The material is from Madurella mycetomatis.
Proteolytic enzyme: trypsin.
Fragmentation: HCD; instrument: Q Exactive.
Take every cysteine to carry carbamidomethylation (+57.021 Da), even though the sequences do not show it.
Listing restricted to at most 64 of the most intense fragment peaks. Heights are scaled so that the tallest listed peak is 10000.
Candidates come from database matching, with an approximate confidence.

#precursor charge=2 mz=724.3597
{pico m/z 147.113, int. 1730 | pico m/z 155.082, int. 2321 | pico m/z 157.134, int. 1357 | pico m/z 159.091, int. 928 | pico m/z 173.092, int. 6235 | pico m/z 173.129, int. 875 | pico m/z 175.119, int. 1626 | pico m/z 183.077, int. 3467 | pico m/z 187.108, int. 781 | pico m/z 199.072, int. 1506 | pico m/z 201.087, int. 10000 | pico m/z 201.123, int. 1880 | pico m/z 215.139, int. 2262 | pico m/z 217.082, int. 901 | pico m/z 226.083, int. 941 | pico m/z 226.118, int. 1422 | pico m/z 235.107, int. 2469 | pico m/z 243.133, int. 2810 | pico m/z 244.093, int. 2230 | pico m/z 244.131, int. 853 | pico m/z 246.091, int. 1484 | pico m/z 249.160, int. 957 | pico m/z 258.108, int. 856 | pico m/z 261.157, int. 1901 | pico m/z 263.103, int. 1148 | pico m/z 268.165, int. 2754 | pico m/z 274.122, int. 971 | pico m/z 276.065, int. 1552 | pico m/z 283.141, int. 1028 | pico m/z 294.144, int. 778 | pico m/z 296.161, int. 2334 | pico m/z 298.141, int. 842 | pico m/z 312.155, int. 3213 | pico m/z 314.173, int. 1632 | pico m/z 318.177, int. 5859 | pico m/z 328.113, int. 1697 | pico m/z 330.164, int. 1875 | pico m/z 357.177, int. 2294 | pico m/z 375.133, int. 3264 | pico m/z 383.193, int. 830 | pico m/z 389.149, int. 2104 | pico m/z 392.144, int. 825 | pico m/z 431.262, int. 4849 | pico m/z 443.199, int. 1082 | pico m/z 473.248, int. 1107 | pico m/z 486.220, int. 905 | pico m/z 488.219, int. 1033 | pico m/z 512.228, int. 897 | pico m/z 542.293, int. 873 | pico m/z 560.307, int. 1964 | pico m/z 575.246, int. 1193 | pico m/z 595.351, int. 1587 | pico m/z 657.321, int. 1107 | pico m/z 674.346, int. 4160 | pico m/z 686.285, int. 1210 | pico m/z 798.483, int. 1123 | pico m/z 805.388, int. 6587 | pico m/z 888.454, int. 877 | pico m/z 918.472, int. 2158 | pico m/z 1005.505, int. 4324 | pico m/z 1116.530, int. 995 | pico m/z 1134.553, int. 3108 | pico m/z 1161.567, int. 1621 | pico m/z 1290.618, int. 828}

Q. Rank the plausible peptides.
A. EAIESIMNELGNK
Probability: 99%

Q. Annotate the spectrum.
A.
147.113: y1
173.092: a2
173.129: internal SI-CO
183.077: b2-H2O
199.072: internal ES-H2O
201.087: b2
201.123: internal SI
215.139: internal IE-CO
217.082: internal ES
226.083: internal NE-H2O
243.133: internal IE
244.093: internal NE
244.131: y2-NH3
246.091: internal MN
261.157: y2
296.161: b3-H2O
312.155: internal IES-H2O
314.173: b3
318.177: y3
330.164: internal IES
357.177: internal NEL
375.133: internal MNE
431.262: y4
488.219: internal IMNE
542.293: y5-H2O
560.307: y5
657.321: y6-NH3
674.346: y6
805.388: y7
918.472: y8
1005.505: y9
1116.530: y10-H2O
1134.553: y10

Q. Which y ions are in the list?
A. y1, y2, y3, y4, y5, y6, y7, y8, y9 and y10.